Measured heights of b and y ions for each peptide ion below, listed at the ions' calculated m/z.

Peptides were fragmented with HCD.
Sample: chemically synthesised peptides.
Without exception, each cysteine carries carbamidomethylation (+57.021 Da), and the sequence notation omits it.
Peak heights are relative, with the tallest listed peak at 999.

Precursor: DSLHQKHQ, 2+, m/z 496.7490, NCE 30
147.076 999 y1
203.066 105 b2
284.135 476 y2
339.178 558 y5++
395.720 174 y6++
412.230 128 y3
423.714 116 b7++
439.236 360 y7++
453.209 186 b4
540.289 267 y4
581.268 139 b5
677.348 337 y5
709.363 174 b6
877.464 70 y7

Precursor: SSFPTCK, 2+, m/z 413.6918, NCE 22
147.113 20 y1
175.071 180 b2
253.126 80 y4++
307.143 60 y2
322.140 20 b3
326.660 410 y5++
408.191 70 y3
505.244 999 y4
652.312 380 y5
739.344 40 y6

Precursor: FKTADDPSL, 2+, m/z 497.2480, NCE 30
132.102 789 y1
219.134 340 y2
276.171 390 b2
316.187 599 y3
339.658 120 b6++
377.218 90 b3
388.185 190 b7++
431.214 120 y4
448.255 160 b4
563.282 200 b5
678.309 999 b6
718.325 40 y7
775.362 80 b7
846.420 60 y8
862.394 450 b8

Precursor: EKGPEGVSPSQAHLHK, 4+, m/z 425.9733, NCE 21
147.113 20 y1
284.172 20 y2
306.503 90 y8+++
335.514 170 y9+++
349.179 30 b7++
368.537 10 y10+++
392.695 20 b8++
397.256 10 y3
410.725 60 y7++
459.251 629 y8++
481.916 10 y14+++
502.767 999 y9++
534.315 10 y4
541.262 20 b5
552.301 40 y10++
580.812 140 y11++
598.283 70 b6
605.352 20 y5
697.352 30 b7
733.410 10 y6
820.442 30 y7